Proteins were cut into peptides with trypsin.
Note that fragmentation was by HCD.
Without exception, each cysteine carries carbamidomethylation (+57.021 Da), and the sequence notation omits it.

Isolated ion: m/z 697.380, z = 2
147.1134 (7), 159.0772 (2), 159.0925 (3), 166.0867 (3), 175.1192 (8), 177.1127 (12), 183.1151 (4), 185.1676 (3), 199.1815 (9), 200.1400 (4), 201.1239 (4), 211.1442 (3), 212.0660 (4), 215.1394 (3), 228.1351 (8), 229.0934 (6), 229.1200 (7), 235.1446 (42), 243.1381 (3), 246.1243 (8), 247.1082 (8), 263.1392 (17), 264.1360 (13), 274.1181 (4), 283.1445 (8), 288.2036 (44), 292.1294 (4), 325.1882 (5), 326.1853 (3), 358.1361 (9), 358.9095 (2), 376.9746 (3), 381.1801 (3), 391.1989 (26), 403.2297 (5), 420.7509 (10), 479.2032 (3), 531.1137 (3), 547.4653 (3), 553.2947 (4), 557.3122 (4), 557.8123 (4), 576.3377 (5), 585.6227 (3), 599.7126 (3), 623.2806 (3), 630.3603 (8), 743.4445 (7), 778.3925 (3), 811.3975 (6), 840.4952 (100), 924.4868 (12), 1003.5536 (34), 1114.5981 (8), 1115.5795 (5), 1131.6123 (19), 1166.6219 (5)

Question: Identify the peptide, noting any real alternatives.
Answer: YVQYPLNIDIR
Probability correct: 99%

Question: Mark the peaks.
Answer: 175.12 = y1, 200.14 = int(VQ-28), 201.12 = int(ID-28), 211.14 = int(PL), 228.14 = int(VQ), 229.12 = int(ID), 235.14 = a2, 263.14 = b2, 264.14 = int(QY-28), 288.20 = y2, 292.13 = int(QY), 325.19 = int(PLN), 391.20 = b3, 403.23 = y3, 420.75 = y7(2+), 553.29 = int(PLNID), 557.31 = y9-18(2+), 557.81 = y9-18(2+)+i, 630.36 = y5, 743.44 = y6, 840.50 = y7, 1003.55 = y8, 1114.60 = y9-17, 1131.61 = y9

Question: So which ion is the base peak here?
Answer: m/z 840.4952 is assigned as y7, that is, the last 7 residues (PLNIDIR), charge 1+.